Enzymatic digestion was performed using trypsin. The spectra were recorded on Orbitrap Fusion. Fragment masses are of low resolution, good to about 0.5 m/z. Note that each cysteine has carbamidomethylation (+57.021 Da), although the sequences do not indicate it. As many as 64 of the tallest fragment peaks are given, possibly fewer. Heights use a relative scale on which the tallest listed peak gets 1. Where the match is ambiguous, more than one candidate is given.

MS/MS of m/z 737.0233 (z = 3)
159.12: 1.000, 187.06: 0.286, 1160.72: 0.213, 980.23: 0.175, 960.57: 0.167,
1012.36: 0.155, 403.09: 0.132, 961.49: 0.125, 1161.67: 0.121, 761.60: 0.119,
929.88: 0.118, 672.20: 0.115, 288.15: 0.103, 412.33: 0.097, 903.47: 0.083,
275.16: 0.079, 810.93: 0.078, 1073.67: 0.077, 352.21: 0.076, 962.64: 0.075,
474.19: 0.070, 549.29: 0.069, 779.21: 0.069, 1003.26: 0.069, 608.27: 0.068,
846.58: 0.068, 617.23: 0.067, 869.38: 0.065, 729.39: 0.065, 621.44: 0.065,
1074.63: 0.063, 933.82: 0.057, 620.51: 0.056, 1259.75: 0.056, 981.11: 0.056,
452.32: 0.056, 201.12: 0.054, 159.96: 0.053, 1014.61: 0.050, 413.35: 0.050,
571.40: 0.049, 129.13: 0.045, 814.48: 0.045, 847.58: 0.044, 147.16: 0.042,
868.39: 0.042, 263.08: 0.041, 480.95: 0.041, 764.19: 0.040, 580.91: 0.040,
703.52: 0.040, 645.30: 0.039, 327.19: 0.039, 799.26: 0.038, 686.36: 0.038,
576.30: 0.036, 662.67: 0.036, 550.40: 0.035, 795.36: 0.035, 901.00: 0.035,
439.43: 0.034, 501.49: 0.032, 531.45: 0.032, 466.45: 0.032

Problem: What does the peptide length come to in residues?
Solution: A total of 21 residues.

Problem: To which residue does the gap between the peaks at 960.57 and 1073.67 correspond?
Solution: That is a gap of 113.10, so it matches leucine or isoleucine (L/I) (residue mass 113.08).

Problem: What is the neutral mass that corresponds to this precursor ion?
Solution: 2208.048 Da, obtained as 3 × (m/z − 1.00728).

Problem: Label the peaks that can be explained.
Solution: 129.13: y1-H2O, 147.16: y1, 159.12: a2, 187.06: b2, 275.16: y2, 288.15: b3, 327.19: b4-H2O, 412.33: y3, 452.32: y8^2, 474.19: b5, 549.29: y4, 580.91: y11^2, 620.51: y5, 761.60: y14^2, 795.36: b16^2, 810.93: y15^2, 846.58: y7, 847.58: y7 M+1, 868.39: y16^2, 903.47: y8, 960.57: y9, 1012.36: y19^2, 1073.67: y10, 1074.63: y10 M+1, 1160.72: y11, 1161.67: y11 M+1, 1259.75: y12

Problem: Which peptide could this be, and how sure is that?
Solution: SVTGEDVDM(+15.99)VSLGGPEAHHKK
Confidence: 99%

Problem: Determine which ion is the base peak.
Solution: The ion at m/z 159.12 is a2, corresponding to the first 2 residues (SV), charge 1+, minus CO.

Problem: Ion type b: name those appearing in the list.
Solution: b2, b3, b5 and b16.

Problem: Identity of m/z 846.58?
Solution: That's y7 at m/z 846.58, in other words the last 7 residues (PEAHHKK), charge 1+.